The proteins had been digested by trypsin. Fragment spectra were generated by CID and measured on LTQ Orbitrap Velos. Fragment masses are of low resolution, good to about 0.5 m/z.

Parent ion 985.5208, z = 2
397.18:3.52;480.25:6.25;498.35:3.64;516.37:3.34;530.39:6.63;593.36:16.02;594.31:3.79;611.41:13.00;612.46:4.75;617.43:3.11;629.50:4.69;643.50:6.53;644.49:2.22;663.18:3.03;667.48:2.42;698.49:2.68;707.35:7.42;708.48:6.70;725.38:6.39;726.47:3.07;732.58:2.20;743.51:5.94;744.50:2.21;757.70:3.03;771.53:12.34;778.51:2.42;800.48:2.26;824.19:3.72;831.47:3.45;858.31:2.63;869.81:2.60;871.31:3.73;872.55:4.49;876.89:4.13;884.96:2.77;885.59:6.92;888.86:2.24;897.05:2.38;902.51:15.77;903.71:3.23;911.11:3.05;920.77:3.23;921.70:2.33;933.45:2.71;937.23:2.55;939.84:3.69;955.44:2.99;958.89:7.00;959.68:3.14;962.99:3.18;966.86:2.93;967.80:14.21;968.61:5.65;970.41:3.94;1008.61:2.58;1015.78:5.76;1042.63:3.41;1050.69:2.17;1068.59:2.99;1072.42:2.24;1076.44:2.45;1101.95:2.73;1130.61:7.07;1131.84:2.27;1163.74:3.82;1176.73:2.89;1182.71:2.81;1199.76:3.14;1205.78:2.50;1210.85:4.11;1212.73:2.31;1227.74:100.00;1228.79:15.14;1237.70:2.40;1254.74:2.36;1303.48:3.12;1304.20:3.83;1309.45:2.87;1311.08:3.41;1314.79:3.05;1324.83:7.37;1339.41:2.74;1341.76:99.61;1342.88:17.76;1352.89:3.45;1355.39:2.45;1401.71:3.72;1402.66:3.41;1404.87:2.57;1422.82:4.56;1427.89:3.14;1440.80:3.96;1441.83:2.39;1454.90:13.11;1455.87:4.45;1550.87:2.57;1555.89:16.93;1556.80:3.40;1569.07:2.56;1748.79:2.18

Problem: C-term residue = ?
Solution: Arginine (R)

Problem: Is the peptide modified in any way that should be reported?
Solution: No reportable modification.

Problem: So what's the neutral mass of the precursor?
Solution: A neutral mass of 1969.027 Da follows from (m/z − 1.00728) × 2.

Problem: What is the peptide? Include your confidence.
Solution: AETITINPDLMQLQLNR
P(correct): 99%

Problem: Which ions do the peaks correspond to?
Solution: 1227.74 = y10 | 1341.76 = y11 | 1342.88 = y11 iso1 | 1555.89 = y13 | 902.51 = y7 | 1228.79 = y10 iso1 | 1454.90 = y12 | 611.41 = b6-H2O | 771.53 = y6 | 1324.83 = y11-NH3 | 1130.61 = y9 | 530.39 = y4 | 643.50 = y5 | 725.38 = b7-H2O | 743.51 = b7 | 612.46 = b6-H2O iso1 | 629.50 = b6 | 1422.82 = b13-H2O | 1455.87 = y12 iso1 | 1440.80 = b13 | 498.35 = b5-H2O | 1556.80 = y13 iso1 | 516.37 = b5 | 903.71 = y7 iso1 | 1199.76 = b11 | 1068.59 = b10 | 1182.71 = b11-NH3 | 1550.87 = b14-H2O | 1441.83 = b13 iso1 | 644.49 = y5 iso1 | 744.50 = b7 iso1 | 1050.69 = b10-H2O

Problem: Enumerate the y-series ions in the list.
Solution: y4, y5, y6, y7, y9, y10, y11, y12 and y13.

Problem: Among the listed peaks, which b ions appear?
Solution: b5, b6, b7, b10, b11 and b13.

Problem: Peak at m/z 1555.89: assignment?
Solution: The ion at m/z 1555.89 is y13, corresponding to the last 13 residues (TINPDLMQLQLNR), charge 1+.